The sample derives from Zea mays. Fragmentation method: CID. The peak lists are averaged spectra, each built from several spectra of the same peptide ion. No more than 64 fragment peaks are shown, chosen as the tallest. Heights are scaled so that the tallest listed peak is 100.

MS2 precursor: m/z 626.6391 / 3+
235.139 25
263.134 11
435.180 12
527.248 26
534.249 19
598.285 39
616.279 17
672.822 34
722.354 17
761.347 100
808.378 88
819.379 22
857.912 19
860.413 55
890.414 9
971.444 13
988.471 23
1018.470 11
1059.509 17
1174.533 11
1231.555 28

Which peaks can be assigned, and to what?
- 527.25: y5
- 598.29: y6
- 761.35: y7
- 860.41: y8
- 988.47: y9
- 1059.51: y10
- 1174.53: y11
- 1231.56: y12
- 616.28: y12^2+
- 672.82: y13^2+
- 722.35: y14^2+
- 808.38: y16^2+
- 857.91: y17^2+
- 263.13: b2
- 435.18: b4
- 534.25: b5
- 819.38: b8
- 890.41: b9
- 1018.47: b10
- 971.44: y9-NH3
- 235.14: a2

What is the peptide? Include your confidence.
YVGDVLGDAQVYADHAGK
Probability correct: 99%

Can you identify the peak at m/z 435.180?
Peak at m/z 435.180, assigned b4: the first 4 residues (YVGD), charge 1+.

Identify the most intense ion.
The ion observed at m/z 761.347 is y7. It represents the last 7 residues (YADHAGK), charge 1+.

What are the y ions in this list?
y5, y6, y7, y8, y9, y10, y11, y12, y13, y14, y16 and y17.

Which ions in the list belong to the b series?
b2, b4, b5, b8, b9 and b10.